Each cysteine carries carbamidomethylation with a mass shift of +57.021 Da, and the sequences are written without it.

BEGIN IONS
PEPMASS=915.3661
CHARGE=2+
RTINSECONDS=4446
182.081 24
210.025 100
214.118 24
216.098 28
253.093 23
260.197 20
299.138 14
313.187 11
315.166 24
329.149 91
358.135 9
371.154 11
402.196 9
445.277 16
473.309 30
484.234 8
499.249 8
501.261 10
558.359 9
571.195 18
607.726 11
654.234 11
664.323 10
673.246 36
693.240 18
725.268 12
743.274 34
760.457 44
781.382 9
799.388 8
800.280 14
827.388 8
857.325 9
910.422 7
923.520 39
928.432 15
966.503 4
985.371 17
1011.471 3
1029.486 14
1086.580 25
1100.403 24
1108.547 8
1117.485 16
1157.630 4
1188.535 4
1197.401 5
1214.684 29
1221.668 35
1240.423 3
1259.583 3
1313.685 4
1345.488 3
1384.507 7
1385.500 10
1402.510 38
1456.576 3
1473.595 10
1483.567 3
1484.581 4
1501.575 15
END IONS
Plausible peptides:
1) HDTGCTAGGGADNMGVFY [99%]
Molecular formula: C75H108N22O28S2 | Monoisotopic mass: 1828.7145 Da | Precursor mass error: +1.7 ppm | Bond coverage: 11 of 17 | Neutral mass: 1828.718 Da
Fragment ions:
  329.149 y2
  1402.510 b15
  673.246 b14++
  743.274 b7
  1100.403 b12
  182.081 y1
  253.093 b2
  693.240 b15-NH3++
  571.195 b5
  985.371 b11
  1501.575 b16
  725.268 b7-H2O
  654.234 b6-H2O
  607.726 b13++
  1385.500 b15-H2O M+1
  358.135 int GADN
  857.325 b9
  1384.507 b15-H2O
  1484.581 b16-H2O M+1
  1483.567 b16-H2O
  1345.488 b14

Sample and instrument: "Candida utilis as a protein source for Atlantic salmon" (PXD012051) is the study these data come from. The sample under study is from Salmo salar. The enzyme used for digestion was trypsin. Instrument for these spectra: Q Exactive.